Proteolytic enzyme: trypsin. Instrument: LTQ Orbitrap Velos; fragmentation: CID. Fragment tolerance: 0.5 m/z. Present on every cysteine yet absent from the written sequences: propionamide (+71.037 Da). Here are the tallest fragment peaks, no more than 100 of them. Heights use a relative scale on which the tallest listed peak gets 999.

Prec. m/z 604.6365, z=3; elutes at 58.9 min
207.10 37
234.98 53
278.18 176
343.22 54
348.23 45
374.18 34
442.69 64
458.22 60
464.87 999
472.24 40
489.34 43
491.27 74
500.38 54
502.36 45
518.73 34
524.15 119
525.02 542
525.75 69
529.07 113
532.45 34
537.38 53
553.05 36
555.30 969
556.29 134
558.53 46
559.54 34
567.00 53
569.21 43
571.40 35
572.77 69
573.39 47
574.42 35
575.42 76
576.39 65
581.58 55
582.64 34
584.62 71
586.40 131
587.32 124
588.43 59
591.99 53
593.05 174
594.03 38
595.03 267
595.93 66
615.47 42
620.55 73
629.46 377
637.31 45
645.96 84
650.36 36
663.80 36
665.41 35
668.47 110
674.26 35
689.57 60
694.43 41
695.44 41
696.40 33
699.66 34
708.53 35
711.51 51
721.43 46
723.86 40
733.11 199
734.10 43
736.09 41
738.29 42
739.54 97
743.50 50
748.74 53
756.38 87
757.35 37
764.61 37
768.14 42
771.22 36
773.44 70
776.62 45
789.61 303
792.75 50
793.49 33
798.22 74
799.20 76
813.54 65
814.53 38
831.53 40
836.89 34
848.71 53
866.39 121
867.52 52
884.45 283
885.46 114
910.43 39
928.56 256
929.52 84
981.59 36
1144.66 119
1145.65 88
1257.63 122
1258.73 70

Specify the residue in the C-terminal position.
Arginine (R)

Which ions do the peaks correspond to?
343.22 [y3] | 458.22 [y4] | 555.30 [y5] | 278.18 [y5^2] | 668.47 [y6] | 831.53 [y7] | 928.56 [y8] | 464.87 [y8^2] | 500.38 [y9^2] | 529.07 [y10^2] | 645.96 [y12^2] | 733.11 [y14^2] | 789.61 [y15^2] | 348.23 [b3] | 756.38 [b7] | 884.45 [b9] | 1144.66 [b11] | 1257.63 [b12] | 629.46 [b12^2] | 650.36 [y6-18] | 866.39 [b9-18] | 207.10 [a2] | 556.29 [y5 13C] | 757.35 [b7 13C] | 867.52 [b9-18 13C] | 885.46 [b9 13C] | 929.52 [y8 13C] | 1145.65 [b11 13C] | 1258.73 [b12 13C]

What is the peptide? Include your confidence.
SFISSAYGAPYLPDAPR
Conf.: 0.99

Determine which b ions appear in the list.
b3, b7, b9, b11 and b12.

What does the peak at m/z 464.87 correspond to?
Ion: y8^2. m/z: 464.87. Corresponds to the last 8 residues (PYLPDAPR), charge 2+.